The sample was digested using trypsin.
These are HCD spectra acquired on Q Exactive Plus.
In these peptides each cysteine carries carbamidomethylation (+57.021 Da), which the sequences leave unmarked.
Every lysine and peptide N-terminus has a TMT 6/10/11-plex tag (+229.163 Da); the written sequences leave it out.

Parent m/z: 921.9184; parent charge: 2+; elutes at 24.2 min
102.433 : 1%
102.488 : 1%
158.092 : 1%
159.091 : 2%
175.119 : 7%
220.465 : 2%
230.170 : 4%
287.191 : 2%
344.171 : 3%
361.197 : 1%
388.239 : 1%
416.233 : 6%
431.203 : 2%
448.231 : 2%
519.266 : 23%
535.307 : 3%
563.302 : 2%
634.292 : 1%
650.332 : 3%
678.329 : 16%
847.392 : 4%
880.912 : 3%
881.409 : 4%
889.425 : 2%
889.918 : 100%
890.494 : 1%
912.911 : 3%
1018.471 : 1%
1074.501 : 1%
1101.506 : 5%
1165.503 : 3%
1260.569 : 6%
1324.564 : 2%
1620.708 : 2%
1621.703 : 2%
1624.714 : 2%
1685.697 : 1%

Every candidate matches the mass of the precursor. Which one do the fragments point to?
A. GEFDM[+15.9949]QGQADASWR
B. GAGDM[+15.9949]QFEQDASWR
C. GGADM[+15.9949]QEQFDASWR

Choice A, GEFDM[+15.9949]QGQADASWR. Count the b and y ions that match: 12 for A, 7 for B and 7 for C.

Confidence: 99%
Matched peaks: 158.09 -> y1-17, 159.09 -> imm. W, 175.12 -> y1, 230.17 -> tag ion, 287.19 -> b1, 344.17 -> y2-17, 361.20 -> y2, 388.24 -> a2, 416.23 -> b2, 431.20 -> y3-17, 448.23 -> y3, 519.27 -> y4, 535.31 -> a3, 563.30 -> b3, 634.29 -> y5, 650.33 -> a4, 678.33 -> b4, 889.43 -> b6-64, 889.92 -> p-64^2+, 912.91 -> p-18^2+, 1018.47 -> y9, 1074.50 -> b8-64, 1101.51 -> y10-64, 1165.50 -> y10, 1260.57 -> b10-64, 1324.56 -> b10